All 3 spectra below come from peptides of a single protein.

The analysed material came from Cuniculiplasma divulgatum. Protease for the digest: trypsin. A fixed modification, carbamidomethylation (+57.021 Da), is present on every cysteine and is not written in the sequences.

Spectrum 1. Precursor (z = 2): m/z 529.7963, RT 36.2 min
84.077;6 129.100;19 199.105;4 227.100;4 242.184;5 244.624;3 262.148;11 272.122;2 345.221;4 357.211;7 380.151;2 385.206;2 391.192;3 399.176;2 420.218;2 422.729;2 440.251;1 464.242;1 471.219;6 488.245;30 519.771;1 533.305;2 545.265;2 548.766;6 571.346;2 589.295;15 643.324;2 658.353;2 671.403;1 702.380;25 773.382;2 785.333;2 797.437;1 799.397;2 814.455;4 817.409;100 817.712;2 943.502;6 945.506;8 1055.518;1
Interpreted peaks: y2 at 262.148, y3 at 391.192, y4 at 488.245, y4++ at 244.624, y5 at 589.295, y6 at 702.380, y7 at 817.409, y8 at 945.506, b2 at 242.184, b3 at 357.211, b5 at 571.346, b7 at 797.437, y4-NH3 at 471.219, y7-H2O at 799.397, y8-H2O++ at 464.242, internal TP at 199.105, internal PE at 227.100
Likeliest peptide: IKDLTPESR (secure)

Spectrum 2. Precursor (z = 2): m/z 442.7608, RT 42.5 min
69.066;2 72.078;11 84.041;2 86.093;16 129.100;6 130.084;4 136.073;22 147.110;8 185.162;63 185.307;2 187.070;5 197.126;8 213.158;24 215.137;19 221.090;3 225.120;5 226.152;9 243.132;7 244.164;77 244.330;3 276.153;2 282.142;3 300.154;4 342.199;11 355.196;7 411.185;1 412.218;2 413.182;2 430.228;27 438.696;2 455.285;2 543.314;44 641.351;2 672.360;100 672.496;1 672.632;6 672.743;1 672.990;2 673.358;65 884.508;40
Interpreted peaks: y1 at 147.110, y2 at 244.164, y4 at 430.228, y5 at 543.314, y6 at 672.360, b2 at 213.158, b3 at 342.199, b4 at 455.285, b6 at 641.351, y3-H2O at 355.196, y4-H2O at 412.218, a2 at 185.162, precursor at 884.508, internal GE at 187.070, internal IE-CO at 215.137, internal IE-H2O at 225.120, internal IE at 243.132, internal EIG-H2O at 282.142, internal EIG at 300.154, immonium L/I at 86.093
Likeliest peptide: VIEIGEPK (secure)

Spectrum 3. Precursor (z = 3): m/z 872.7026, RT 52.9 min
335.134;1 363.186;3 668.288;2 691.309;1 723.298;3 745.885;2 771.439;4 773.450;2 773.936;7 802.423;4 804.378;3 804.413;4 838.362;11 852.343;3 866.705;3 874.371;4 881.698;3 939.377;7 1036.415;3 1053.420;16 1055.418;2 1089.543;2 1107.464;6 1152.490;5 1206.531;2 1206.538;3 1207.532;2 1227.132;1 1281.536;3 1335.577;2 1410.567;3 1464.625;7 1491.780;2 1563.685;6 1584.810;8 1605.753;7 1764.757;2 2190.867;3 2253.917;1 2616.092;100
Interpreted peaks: y3 at 363.186, y6 at 723.298, y7 at 852.343, y8 at 939.377, y9 at 1053.420, y10 at 1152.490, y11 at 1281.536, y12 at 1410.567, b3 at 335.134, b6 at 691.309, b9 at 1036.415, b10 at 1107.464, b11 at 1206.531, b12 at 1335.577, b13 at 1464.625, b14 at 1563.685, b16 at 1764.757, b20 at 2253.917, precursor-H2O+++ at 866.705, precursor at 2616.092, b11 M+1 at 1207.532
Likeliest peptide: YGNLNESEEAVEEVNSENDMSEK (secure)

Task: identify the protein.
Single-stranded DNA-binding protein (CPM_0454, A0A1N5T734).

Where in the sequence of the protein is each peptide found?
IKDLTPESR (7-15), VIEIGEPK (23-30), YGNLNESEEAVEEVNSENDMSEK (93-115).

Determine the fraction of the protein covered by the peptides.
Coverage by residue: 40 of 160 (25%).